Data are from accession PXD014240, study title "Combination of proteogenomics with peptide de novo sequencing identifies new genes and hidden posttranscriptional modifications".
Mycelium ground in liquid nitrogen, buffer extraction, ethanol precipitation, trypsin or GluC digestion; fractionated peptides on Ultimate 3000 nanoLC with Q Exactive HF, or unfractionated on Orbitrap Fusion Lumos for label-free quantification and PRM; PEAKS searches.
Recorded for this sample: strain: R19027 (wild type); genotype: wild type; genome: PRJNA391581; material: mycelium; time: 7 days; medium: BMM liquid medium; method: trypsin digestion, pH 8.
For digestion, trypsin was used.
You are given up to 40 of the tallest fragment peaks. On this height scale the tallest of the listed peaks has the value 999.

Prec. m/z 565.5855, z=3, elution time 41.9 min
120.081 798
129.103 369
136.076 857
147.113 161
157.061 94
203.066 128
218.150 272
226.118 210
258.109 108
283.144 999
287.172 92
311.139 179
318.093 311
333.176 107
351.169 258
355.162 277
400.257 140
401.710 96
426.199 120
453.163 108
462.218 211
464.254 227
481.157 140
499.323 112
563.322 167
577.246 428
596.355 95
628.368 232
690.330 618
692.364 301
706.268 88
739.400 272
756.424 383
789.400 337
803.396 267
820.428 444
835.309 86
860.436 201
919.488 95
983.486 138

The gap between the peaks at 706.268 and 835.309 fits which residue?
Observed difference: 129.041. Matching residue: glutamate (E). Residue mass: 129.043.

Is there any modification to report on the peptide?
Nope.

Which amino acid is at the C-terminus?
K = lysine.

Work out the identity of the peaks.
ion	m/z
y1-H2O	129.103
immonium Y	136.076
y1	147.113
b2	203.066
y2	218.150
b3	318.093
y3	333.176
int(PQE)	355.162
int(PQEA)	426.199
a4	453.163
y4	462.218
b4	481.157
y5	577.246
y6	690.330
b6	706.268
y7	789.400
b7	835.309
y8	860.436

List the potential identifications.
1. SDDYPQEAVLDEDAK (99%)
Another precursor seems to contribute: FYQEVLGM[Oxidation]K [z=2] - b2 311.139, y3 351.169, y4 464.254, y5 563.322, y6 692.364, y7 820.428, y8 983.486